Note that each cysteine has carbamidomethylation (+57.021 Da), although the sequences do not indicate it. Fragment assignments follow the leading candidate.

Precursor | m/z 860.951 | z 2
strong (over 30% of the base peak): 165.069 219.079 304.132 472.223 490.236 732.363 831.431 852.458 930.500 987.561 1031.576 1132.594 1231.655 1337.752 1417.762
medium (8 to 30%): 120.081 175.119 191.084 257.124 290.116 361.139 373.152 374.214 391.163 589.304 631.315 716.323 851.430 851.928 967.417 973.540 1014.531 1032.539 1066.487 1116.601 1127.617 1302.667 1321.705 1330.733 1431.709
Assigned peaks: {"y1+": 175.119, "y4+": 374.214, "y7+": 631.315, "y8+": 732.363, "y9+": 831.431, "y10+": 930.500, "y12+": 1132.594, "y13+": 1231.655, "y14+": 1330.733, "y15+": 1417.762, "b2+": 304.132, "b3+": 391.163, "b4+": 490.236, "b5+": 589.304, "b3-H2O+": 373.152, "b4-H2O+": 472.223}
Potential peptides:
- M(+15.99)K(+27.99)SVVTTVVTAADAAGR | 0.75
- (+27.99)-M(+15.99)KSVVTTVVTAADAAGR | 0.15

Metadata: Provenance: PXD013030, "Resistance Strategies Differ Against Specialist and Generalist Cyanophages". Experimental condition: organism: Synechococcus; treatment: cyanophage infection. Digest: trypsin. Instrument and fragmentation method: Q Exactive, HCD.